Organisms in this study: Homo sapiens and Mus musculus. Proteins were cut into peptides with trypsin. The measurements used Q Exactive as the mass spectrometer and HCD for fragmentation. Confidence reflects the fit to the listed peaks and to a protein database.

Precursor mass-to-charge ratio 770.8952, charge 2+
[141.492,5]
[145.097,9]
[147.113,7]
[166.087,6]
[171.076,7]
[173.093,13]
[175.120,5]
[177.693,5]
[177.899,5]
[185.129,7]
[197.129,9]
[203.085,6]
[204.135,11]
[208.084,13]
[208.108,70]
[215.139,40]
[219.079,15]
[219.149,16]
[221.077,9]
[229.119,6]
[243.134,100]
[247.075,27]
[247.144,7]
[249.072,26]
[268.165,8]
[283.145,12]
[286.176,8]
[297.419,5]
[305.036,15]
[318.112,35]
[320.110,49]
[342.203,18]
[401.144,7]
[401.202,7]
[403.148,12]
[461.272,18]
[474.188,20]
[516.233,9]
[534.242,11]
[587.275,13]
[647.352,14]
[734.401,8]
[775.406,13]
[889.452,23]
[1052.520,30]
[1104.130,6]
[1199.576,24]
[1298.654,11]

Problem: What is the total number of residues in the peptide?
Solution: 14 residues.

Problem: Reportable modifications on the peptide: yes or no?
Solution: No, none.

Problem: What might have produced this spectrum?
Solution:
1) LEVFYNGAWGTVGK: very high, 99%

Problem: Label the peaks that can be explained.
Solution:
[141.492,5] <?>
[145.097,9] <?>
[147.113,7] <y1>
[166.087,6] <?>
[171.076,7] <?>
[173.093,13] <?>
[175.120,5] <?>
[177.693,5] <?>
[177.899,5] <?>
[185.129,7] <?>
[197.129,9] <?>
[203.085,6] <?>
[204.135,11] <y2>
[208.084,13] <?>
[208.108,70] <?>
[215.139,40] <a2>
[219.079,15] <?>
[219.149,16] <?>
[221.077,9] <?>
[229.119,6] <?>
[243.134,100] <b2>
[247.075,27] <?>
[247.144,7] <?>
[249.072,26] <?>
[268.165,8] <?>
[283.145,12] <?>
[286.176,8] <y3-NH3>
[297.419,5] <?>
[305.036,15] <?>
[318.112,35] <?>
[320.110,49] <?>
[342.203,18] <b3>
[401.144,7] <?>
[401.202,7] <?>
[403.148,12] <?>
[461.272,18] <y5>
[474.188,20] <?>
[516.233,9] <?>
[534.242,11] <?>
[587.275,13] <?>
[647.352,14] <y6>
[734.401,8] <?>
[775.406,13] <y8>
[889.452,23] <y9>
[1052.520,30] <y10>
[1104.130,6] <?>
[1199.576,24] <y11>
[1298.654,11] <y12>

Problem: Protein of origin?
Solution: Scavenger receptor cysteine-rich type 1 protein M130 (CD163, Q86VB7, Homo sapiens), residues 839 to 852.

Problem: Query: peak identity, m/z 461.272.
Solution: The peak at m/z 461.272 comes from y5, that is, the last 5 residues (GTVGK), charge 1+.

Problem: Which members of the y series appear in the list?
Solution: y1, y2, y5, y6, y8, y9, y10, y11 and y12.

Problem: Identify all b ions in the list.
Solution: b2 and b3.